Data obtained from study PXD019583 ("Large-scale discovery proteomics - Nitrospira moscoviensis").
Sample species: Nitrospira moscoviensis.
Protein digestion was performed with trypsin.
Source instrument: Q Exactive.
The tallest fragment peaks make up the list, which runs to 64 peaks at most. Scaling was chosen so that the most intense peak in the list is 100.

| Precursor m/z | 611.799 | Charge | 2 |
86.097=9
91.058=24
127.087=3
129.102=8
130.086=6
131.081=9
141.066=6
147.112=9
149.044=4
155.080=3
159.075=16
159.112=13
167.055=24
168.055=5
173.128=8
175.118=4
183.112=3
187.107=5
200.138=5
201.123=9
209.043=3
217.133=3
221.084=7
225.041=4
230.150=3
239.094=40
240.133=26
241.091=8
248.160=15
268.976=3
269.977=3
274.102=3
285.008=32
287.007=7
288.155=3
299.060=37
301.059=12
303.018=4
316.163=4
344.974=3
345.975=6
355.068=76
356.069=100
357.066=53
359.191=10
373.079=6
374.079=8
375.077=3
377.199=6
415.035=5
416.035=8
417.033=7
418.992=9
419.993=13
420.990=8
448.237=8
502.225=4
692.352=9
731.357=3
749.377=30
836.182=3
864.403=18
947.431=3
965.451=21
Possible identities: {"ASVTDGPFAETK": "99%"}
Explained intensity: 26%; Bonds covered: 9 of 11; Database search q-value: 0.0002; From protein: YCII-related domain-containing protein (NITMOv2_0457, A0A0K2G7F8); Organism: Nitrospira moscoviensis; Neutral mass: 1221.583 Da; Stretches of unproven order: A1-S2, P7-F8
Peak annotations: y1-18 = 129.102, y1-17 = 130.086, a2 = 131.081, b2-18 = 141.066, y1 = 147.112, b2 = 159.075, a3 = 230.150, b3-18 = 240.133, y2 = 248.160, internal TDG = 274.102, internal SVT = 288.155, internal PFA = 316.163, b4 = 359.191, y3 = 377.199, y4 = 448.237, y6 = 692.352, y7 = 749.377, y8 = 864.403, y9-18 = 947.431, y9 = 965.451